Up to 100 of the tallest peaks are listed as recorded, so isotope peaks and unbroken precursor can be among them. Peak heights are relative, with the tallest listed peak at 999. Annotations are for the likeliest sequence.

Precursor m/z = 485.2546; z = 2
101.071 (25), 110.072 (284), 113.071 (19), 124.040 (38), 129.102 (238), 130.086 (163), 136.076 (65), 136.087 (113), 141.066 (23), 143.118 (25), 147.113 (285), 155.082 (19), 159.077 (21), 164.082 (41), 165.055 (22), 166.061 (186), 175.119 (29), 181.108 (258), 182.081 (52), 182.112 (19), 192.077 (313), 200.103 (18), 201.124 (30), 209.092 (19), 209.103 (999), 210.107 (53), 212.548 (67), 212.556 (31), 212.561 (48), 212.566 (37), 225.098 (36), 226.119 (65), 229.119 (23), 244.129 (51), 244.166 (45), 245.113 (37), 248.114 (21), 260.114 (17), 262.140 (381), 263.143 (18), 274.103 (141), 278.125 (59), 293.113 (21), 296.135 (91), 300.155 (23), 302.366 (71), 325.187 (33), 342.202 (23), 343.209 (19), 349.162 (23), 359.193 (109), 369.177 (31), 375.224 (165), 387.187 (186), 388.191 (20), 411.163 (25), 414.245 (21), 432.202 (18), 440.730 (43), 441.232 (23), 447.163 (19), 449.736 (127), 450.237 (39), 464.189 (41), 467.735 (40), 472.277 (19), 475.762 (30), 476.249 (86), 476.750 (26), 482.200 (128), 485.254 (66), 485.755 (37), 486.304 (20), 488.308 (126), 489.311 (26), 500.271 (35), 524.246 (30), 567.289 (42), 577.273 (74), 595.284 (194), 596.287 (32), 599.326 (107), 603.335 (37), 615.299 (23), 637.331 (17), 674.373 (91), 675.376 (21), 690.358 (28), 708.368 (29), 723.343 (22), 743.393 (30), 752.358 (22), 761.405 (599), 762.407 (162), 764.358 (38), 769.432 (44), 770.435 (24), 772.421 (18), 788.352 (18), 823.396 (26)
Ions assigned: 110.072 immonium H, 129.102 y1-H2O, 130.086 y1-NH3, 141.066 internal-SA-H2O, 147.113 y1, 159.077 internal-SA, 181.108 a2, 182.112 a2 isotope, 201.124 internal-DI-CO, 209.103 b2, 210.107 b2 isotope, 225.098 internal-HS, 229.119 internal-DI, 244.129 y2-H2O, 245.113 y2-NH3, 262.140 y2, 263.143 y2 isotope, 274.103 internal-SAD, 278.125 b3-H2O, 296.135 b3, 300.155 internal-ADI, 342.202 internal-DII, 349.162 b4-H2O, 375.224 y3, 387.187 internal-SADI, 388.191 internal-SADI isotope, 411.163 internal-HSAD, 440.730 y8-H2O++, 441.232 y8-H2O++ isotope, 449.736 y8++, 450.237 y8++ isotope, 464.189 b5-H2O, 476.249 p-H2O++, 476.750 p-H2O++ isotope, 482.200 b5, 485.254 p++, 485.755 p++ isotope, 488.308 y4, 489.311 y4 isotope, 567.289 a6, 577.273 b6-H2O, 595.284 b6, 596.287 b6 isotope, 603.335 y5, 674.373 y6, 675.376 y6 isotope, 690.358 b7-H2O, 708.368 b7, 743.393 y7-H2O, 761.405 y7, 762.407 y7 isotope, 823.396 b8
Proposed peptide: AHSADIIDK
Match probability: 0.99
Modified residues: none
Formula: C41H68N12O15
Theoretical neutral mass: 968.4927 Da
Error: +2.0 ppm
Matched intensity: 73%
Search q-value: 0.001
From protein: ATP synthase subunit b (atpF, Q5ZR97)
Protein positions: 70-78
Organism: Legionella pneumophila
Order not fixed by the main ion series: none

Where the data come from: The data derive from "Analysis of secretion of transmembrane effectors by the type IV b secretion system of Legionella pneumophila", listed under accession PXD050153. Sample origin: Legionella pneumophila. Protein cleavage by trypsin. Acquired on Q Exactive with HCD.